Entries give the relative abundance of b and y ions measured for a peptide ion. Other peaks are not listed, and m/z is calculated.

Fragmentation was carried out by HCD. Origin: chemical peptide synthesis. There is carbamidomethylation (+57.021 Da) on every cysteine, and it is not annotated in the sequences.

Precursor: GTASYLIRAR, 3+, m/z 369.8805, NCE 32
159.076: 14 b2; 175.119: 20 y1; 201.632: 1 y3 2+; 246.156: 5 y2; 258.174: 3 y4 2+; 314.716: 10 y5 2+; 396.248: 21 y6 2+; 402.257: 2 y3;
431.743: 3 b8 2+; 439.764: 72 y7 2+; 467.261: 1 b9 2+; 475.283: 100 y8 2+; 515.341: 5 y4; 525.806: 1 y9 2+; 628.425: 5 y5; 706.377: 2 b7;
791.489: 1 y6; 862.478: 2 b8; 878.521: 1 y7

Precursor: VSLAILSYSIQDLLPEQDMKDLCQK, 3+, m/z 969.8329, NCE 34
147.113: 9 y1; 187.108: 10 b2; 275.171: 5 y2; 300.192: 20 b3; 371.229: 36 b4; 435.202: 10 y3; 484.313: 16 b5; 548.286: 13 y4;
597.397: 4 b6; 663.313: 11 y5; 696.318: 21 y11 2+; 752.860: 4 y12 2+; 791.408: 6 y6; 809.402: 4 y13 2+; 922.448: 20 y7; 987.487: 5 y16 2+;
1037.475: 8 y8; 1112.535: 4 y18 2+; 1156.051: 9 y19 2+; 1212.593: 4 y20 2+; 1391.629: 100 y11; 1504.713: 15 y12; 1617.797: 4 y13; 1732.824: 4 y14

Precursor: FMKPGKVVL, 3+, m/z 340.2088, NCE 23
132.102: 45 y1; 231.170: 5 y2; 252.636: 1 b4 2+; 279.116: 7 b2; 306.708: 18 y6 2+; 330.239: 1 y3; 345.194: 3 b6 2+; 370.755: 26 y7 2+;
394.728: 16 b7 2+; 407.211: 2 b3; 436.275: 51 y8 2+; 444.262: 16 b8 2+; 458.334: 2 y4; 504.264: 1 b4; 515.355: 5 y5; 561.285: 1 b5;
612.408: 100 y6; 689.380: 4 b6; 788.449: 6 b7

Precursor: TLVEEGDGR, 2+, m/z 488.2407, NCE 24
175.119: 3 y1; 215.139: 74 b2; 232.140: 6 y2; 314.207: 17 b3; 381.175: 27 y7 2+; 404.189: 17 y4; 437.717: 3 y8 2+; 443.250: 4 b4;
533.231: 25 y5; 662.274: 67 y6; 761.342: 100 y7; 801.362: 8 b8

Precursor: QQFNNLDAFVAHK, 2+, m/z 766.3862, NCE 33
147.113: 66 y1; 257.124: 55 b2; 284.172: 100 y2; 355.209: 97 y3; 404.193: 17 b3; 454.277: 44 y4; 601.346: 35 y5; 672.383: 49 y6;
693.333: 16 b12 2+; 745.363: 15 b6; 787.410: 75 y7; 860.390: 8 b7; 900.494: 44 y8; 1014.537: 46 y9; 1128.580: 30 y10; 1275.648: 45 y11

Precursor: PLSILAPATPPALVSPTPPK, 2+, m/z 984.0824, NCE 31
211.144: 11 b2; 298.176: 31 b3; 341.218: 17 y3; 411.260: 15 b4; 524.344: 12 b5; 595.381: 16 b6; 626.351: 5 y6; 1103.646: 49 y11;
1204.694: 7 y12; 1372.783: 100 y14; 1443.821: 26 y15; 1556.905: 7 y16

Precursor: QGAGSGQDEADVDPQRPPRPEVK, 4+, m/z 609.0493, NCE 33
147.113: 4 y1; 186.087: 10 b2; 246.181: 9 y2; 257.124: 4 b3; 314.146: 1 b4; 363.219: 2 y6 2+; 401.178: 4 b5; 401.903: 8 y10 3+;
411.745: 1 y7 2+; 440.246: 1 y11 3+; 458.199: 4 b6; 472.277: 1 y4; 473.269: 5 y12 3+; 489.796: 1 y8 2+; 511.611: 2 y13 3+; 535.290: 3 y14 3+;
578.304: 1 y15 3+; 586.258: 3 b7; 602.352: 100 y10 2+; 616.646: 2 y16 3+; 659.333: 1 y17 3+; 659.865: 17 y11 2+; 678.340: 2 y18 3+; 701.285: 5 b8;
709.399: 25 y12 2+; 725.430: 1 y6; 726.358: 1 y20 3+; 766.913: 41 y13 2+; 802.431: 49 y14 2+; 806.353: 1 b16 2+; 822.483: 5 y7; 830.328: 1 b9;
866.952: 14 y15 2+; 924.466: 23 y16 2+; 988.495: 1 y17 2+; 1017.006: 2 y18 2+

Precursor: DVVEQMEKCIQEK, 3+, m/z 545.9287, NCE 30
147.113: 7 y1; 215.103: 18 b2; 276.155: 3 y2; 314.171: 2 b3; 403.215: 1 y6 2+; 404.214: 2 y3; 517.298: 1 y4; 533.257: 2 y8 2+;
597.286: 10 y9 2+; 661.808: 28 y10 2+; 677.329: 3 y5; 711.342: 100 y11 2+; 760.876: 1 y12 2+; 805.424: 3 y6; 934.466: 3 y7; 1065.507: 3 y8;
1193.565: 1 y9

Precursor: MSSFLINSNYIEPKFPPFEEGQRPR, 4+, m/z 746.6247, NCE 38
175.119: 23 y1; 219.080: 23 b2; 272.172: 16 y2; 306.112: 10 b3; 307.180: 10 y5 2+; 371.701: 9 y6 2+; 428.273: 2 y3; 436.223: 4 y7 2+;
528.948: 3 y13 3+; 558.283: 12 y9 2+; 606.810: 80 y10 2+; 613.353: 10 y5; 664.011: 4 y16 3+; 680.344: 27 y11 2+; 731.036: 3 y18 3+; 742.395: 8 y6;
744.391: 8 y12 2+; 792.918: 100 y13 2+; 857.439: 23 y14 2+; 913.981: 23 y15 2+; 995.513: 12 y16 2+; 1052.534: 10 y17 2+; 1096.050: 10 y18 2+; 1115.559: 7 y9;
1153.072: 14 y19 2+; 1209.614: 5 y20 2+; 1212.612: 26 y10; 1359.680: 5 y11; 1584.828: 4 y13

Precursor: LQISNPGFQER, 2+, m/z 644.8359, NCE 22
175.119: 3 y1; 242.150: 100 b2; 304.162: 5 y2; 355.234: 30 b3; 424.206: 1 y7 2+; 432.220: 6 y3; 442.266: 7 b4; 524.265: 9 y9 2+;
556.309: 15 b5; 579.289: 8 y4; 588.294: 9 y10 2+; 636.310: 34 y5; 653.362: 1 b6; 710.383: 1 b7; 733.363: 87 y6; 847.406: 23 y7;
857.452: 2 b8; 934.438: 67 y8; 1047.522: 87 y9

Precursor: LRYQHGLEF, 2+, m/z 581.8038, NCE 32
166.086: 8 y1; 270.192: 2 b2; 295.129: 3 y2; 349.690: 19 b5 2+; 378.201: 100 b6 2+; 433.256: 2 b3; 434.743: 30 b7 2+; 465.234: 1 y4;
499.264: 48 b8 2+; 525.262: 1 y8 2+; 561.314: 15 b4; 602.293: 4 y5; 698.373: 19 b5; 755.395: 18 b6; 868.479: 10 b7; 893.415: 1 y7;
997.521: 4 b8

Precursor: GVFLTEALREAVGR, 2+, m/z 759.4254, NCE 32
157.097: 16 b2; 175.119: 54 y1; 232.140: 23 y2; 304.166: 100 b3; 331.209: 11 y3; 400.741: 4 y7 2+; 402.246: 59 y4; 417.250: 14 b4;
436.259: 63 y8 2+; 494.285: 3 b9 2+; 500.780: 7 y9 2+; 518.297: 10 b5; 531.289: 29 y5; 551.304: 12 y10 2+; 558.806: 4 b10 2+; 607.846: 18 y11 2+;
643.859: 2 b12 2+; 647.340: 4 b6; 672.370: 2 b13 2+; 681.380: 32 y12 2+; 687.390: 6 y6; 718.377: 7 b7; 730.915: 6 y13 2+; 800.474: 5 y7;
831.461: 5 b8; 871.511: 8 y8; 987.562: 15 b9; 1000.553: 8 y9; 1101.601: 10 y10; 1116.605: 28 b10; 1187.642: 17 b11; 1214.685: 3 y11;
1286.710: 18 b12; 1343.732: 29 b13; 1361.754: 28 y12

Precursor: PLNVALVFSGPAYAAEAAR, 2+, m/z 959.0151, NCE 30
175.119: 7 y1; 211.144: 18 b2; 317.193: 4 y3; 325.187: 76 b3; 424.255: 41 b4; 495.293: 46 b5; 608.377: 34 b6; 707.445: 21 b7;
854.513: 4 b8; 919.463: 24 y9; 941.545: 4 b9; 976.485: 52 y10; 1063.517: 58 y11; 1210.585: 100 y12; 1309.654: 58 y13; 1422.738: 28 y14;
1493.775: 22 y15